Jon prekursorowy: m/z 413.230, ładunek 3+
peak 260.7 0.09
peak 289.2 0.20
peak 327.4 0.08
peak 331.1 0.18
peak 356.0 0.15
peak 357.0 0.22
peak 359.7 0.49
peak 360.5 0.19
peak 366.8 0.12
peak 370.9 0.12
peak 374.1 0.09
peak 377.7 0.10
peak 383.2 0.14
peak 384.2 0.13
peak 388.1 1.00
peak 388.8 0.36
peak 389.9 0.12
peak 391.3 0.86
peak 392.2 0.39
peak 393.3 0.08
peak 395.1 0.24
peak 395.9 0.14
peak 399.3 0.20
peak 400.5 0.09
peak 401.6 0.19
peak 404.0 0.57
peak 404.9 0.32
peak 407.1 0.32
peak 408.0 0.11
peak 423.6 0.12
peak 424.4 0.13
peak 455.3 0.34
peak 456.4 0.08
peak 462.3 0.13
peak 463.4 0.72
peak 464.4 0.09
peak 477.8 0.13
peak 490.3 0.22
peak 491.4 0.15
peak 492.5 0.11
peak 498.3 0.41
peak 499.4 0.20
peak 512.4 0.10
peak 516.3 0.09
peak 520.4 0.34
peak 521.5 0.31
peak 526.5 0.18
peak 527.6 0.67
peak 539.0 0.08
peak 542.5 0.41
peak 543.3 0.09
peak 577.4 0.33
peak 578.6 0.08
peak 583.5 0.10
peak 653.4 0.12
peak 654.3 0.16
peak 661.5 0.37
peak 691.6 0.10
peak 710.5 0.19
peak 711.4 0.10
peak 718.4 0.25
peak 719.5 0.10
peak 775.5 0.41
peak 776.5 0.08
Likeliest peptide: K(+8.01)ALAAGGYDVEK(+8.01)
How sure: very high, 99%
Other contenders: nothing close
Chemical formula: C42[13C]12H88N10[15N]4O18; Calculated monoisotopic mass: 1236.6685 Da; Matched intensity: 38%; Bond coverage: 6 of 11; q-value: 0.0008
Matched peaks:
- y4, 498.3
- y5, 661.5
- y6, 718.4
- y6^2+, 359.7
- y7, 775.5
- y7^2+, 388.1
- b5, 463.4
- b6, 520.4
- b6^2+, 260.7
- b7, 577.4
- b7^2+, 289.2
- b8^2+, 370.9
- b10^2+, 477.8
- b11^2+, 542.5
- b5 13C, 464.4
- b7 13C, 578.6
- y6 13C, 719.5
- y7 13C, 776.5

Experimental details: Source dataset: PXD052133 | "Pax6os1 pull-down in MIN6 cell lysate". Material from Mus musculus was analysed. Experimental condition: strain: MIN6; material: cell lysate; treatment: RNA pull-down; bait: Pax6os1 (heavy) mixed with Slc16a1 3' UTR control (light). Protease for the digest: trypsin. Which instrument and fragmentation? Orbitrap Fusion and CID. Fragment masses are of low resolution, good to about 0.5 m/z.